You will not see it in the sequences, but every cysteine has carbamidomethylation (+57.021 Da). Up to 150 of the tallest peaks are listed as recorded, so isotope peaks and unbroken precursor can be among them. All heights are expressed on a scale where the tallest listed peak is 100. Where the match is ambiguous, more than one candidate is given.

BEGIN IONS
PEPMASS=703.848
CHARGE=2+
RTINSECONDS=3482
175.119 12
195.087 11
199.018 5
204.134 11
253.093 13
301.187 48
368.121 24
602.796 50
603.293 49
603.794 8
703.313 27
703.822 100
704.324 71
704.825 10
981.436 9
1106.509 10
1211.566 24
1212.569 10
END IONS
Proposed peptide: HDDPNSVLVEPGK, 0.90
Monoisotopic mass: 1405.6838 Da
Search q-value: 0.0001
From protein: Copper-resistant cuproprotein CopI (copI, Q9I036)
Residues: 133-145
Protein's organism: Pseudomonas aeruginosa
Matched peaks: y2+ = 204.13, y3+ = 301.19, b2+ = 253.09, b3+ = 368.12, b10+ = 1106.51

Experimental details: This sample is of Pseudomonas aeruginosa PAO1 origin. The digest was prepared with trypsin. Instrument: Q Exactive.